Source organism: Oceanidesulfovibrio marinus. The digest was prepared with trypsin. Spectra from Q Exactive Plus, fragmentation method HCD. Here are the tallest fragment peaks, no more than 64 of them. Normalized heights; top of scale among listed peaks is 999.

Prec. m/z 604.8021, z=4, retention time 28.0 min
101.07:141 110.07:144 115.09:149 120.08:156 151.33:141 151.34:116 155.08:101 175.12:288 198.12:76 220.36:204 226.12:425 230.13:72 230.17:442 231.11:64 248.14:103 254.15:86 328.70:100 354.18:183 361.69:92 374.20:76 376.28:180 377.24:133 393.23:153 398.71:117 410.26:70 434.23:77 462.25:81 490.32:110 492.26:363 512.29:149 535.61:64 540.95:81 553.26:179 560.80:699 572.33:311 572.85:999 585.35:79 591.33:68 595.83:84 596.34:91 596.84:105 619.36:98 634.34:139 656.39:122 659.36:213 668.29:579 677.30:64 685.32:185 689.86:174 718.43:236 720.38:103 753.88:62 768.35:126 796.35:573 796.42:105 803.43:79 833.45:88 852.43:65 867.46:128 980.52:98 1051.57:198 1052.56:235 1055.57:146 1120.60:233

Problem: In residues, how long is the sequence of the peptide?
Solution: 18 residues.

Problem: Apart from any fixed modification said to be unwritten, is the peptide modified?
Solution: Yes, modified as follows: a TMT 6/10/11-plex tag on the N-terminus and carbamidomethylation on C2.

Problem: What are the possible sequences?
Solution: (+229.16)-YC(+57.02)DQPQQFPGVAHFHTVR - 0.99

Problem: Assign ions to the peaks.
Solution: 560.80 -> y10^2, 668.29 -> b3, 796.35 -> b4, 230.17 -> intact tag, 175.12 -> y1, 1120.60 -> y10, 659.36 -> y5, 354.18 -> internal QPQ, 553.26 -> b2, 689.86 -> y12-NH3^2, 120.08 -> immonium F, 393.23 -> b1, 512.29 -> y4, 110.07 -> immonium H, 101.07 -> immonium Q, 634.34 -> y11^2, 867.46 -> y7, 768.35 -> a4, 398.71 -> y6^2, 796.42 -> y6, 248.14 -> y4-NH3^2, 254.15 -> internal PGV, 540.95 -> y14^3, 434.23 -> y7^2, 374.20 -> y10^3, 753.88 -> y13-NH3^2

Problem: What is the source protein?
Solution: Dissimilatory-type sulfite reductase subunit alpha (dsrA, A0A6P1ZMT0), residues 84 to 101.

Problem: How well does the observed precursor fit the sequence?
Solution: By calculation the m/z is 604.8009, which means an error of +2.0 ppm.

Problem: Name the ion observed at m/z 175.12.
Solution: You are looking at y1 at m/z 175.12, which corresponds to the last residue (R), charge 1+.

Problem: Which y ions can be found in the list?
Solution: y1, y4, y5, y6, y7, y10, y11 and y14.